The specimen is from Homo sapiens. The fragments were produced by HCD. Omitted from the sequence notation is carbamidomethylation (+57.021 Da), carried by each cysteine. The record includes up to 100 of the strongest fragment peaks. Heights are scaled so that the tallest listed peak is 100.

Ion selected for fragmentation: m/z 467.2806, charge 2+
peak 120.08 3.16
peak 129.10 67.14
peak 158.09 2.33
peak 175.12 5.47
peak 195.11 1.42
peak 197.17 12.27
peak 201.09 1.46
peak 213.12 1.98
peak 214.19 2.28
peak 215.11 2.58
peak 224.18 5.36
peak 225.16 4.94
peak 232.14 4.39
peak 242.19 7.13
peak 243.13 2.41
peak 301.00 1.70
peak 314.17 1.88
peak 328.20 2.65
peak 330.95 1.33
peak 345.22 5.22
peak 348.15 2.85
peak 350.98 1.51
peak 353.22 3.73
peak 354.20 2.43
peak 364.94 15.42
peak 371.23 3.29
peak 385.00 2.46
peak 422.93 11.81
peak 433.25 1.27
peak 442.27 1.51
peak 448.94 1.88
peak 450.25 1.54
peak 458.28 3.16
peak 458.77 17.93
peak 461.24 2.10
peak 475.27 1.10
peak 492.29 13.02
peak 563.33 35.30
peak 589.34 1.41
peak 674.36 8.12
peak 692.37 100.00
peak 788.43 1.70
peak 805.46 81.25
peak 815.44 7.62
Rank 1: KLEAFLGR
Confidence in the match: 99%
PTMs: none | Elemental formula: C43H72N12O11 | Calculated mass: 932.5444 Da | Cleavages seen: 7 of 7 | Source protein: Sentrin-specific protease 8 (SENP8, Q96LD8) | Position in protein: 135-142 | Taxon: Homo sapiens | Order not shown by the fragments: none
Peaks accounted for: 120.08 -> immonium F; 158.09 -> y1-NH3; 175.12 -> y1; 201.09 -> EA internal; 213.12 -> b4-NH3^2+; 214.19 -> a2; 215.11 -> y2-NH3; 224.18 -> b2-H2O; 225.16 -> b2-NH3; 232.14 -> y2; 242.19 -> b2; 243.13 -> LE internal; 314.17 -> LEA internal; 328.20 -> y3-NH3; 345.22 -> y3; 348.15 -> EAF internal; 353.22 -> b3-H2O; 354.20 -> b3-NH3; 371.23 -> b3; 442.27 -> b4; 458.28 -> p-H2O^2+; 458.77 -> p-NH3^2+; 461.24 -> LEAF internal; 475.27 -> y4-NH3; 492.29 -> y4; 563.33 -> y5; 589.34 -> b5; 674.36 -> y6-H2O; 692.37 -> y6; 788.43 -> y7-NH3; 805.46 -> y7